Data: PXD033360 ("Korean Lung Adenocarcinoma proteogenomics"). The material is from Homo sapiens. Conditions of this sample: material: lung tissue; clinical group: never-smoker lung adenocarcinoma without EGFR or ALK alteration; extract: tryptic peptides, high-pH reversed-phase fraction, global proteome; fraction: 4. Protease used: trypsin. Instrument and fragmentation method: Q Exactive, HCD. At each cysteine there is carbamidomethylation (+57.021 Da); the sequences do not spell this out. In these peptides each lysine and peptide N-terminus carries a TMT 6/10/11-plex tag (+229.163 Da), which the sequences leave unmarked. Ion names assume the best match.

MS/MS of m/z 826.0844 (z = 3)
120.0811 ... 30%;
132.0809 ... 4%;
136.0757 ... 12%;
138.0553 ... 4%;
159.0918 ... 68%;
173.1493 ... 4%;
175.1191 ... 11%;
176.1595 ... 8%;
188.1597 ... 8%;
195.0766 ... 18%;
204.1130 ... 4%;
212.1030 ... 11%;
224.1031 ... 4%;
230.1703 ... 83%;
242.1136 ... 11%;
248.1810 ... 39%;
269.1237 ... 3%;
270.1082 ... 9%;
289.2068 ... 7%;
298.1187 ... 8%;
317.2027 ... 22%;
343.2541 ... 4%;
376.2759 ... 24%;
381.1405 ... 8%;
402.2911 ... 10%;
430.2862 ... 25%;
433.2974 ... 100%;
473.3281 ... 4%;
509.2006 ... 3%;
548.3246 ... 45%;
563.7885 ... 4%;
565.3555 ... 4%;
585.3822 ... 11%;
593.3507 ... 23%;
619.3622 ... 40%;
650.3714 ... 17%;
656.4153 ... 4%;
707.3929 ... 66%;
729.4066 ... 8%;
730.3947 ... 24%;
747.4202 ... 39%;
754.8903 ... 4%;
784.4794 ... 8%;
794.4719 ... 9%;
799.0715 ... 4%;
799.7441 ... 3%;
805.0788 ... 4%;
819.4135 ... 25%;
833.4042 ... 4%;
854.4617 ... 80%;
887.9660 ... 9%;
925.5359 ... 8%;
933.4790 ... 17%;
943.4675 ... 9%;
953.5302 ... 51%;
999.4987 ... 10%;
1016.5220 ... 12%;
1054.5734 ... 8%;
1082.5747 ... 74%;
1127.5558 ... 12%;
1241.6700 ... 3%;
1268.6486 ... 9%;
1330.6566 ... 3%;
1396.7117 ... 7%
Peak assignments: 376.2759: y1 +K, 433.2974: y2 +G, 548.3246: y3 +D, 619.3622: y4 +A, 747.4202: y5 +Q, 933.4790: y7 +GE, 317.2027: b1 +S, 430.2862: b2 +L, 593.3507: b3 +Y, 650.3714: b4 +G, 707.3929: b5 +G, 854.4617: b6 +F, 953.5302: b7 +V, 1082.5747: b8 +E, 1268.6486: b9 +W, 1396.7117: b10 +Q, 729.4066: y5-H2O, 730.3947: y5-NH3, 1016.5220: y8-CH4SO, 1330.6566: y10-CH4SO, 289.2068: a1, 402.2911: a2, 565.3555: a3, 925.5359: a7, 1054.5734: a8, 120.0811: imm. F, 136.0757: imm. Y, 159.0918: imm. W, 230.1703: tag ion
Call: SLYGGFVEWQM(ox)GEQADGK
Reliability: 0.90
Other possibilities: -
Mods: oxidation on M11; Formula: C105[13C]8H168N24[15N]2O34S; Mass error: +6.8 ppm; Matched intensity: 76%; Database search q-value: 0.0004; Source protein: Diphosphomevalonate decarboxylase (MVD, P53602); Residues: 162-179; Precursor neutral mass: 2475.231 Da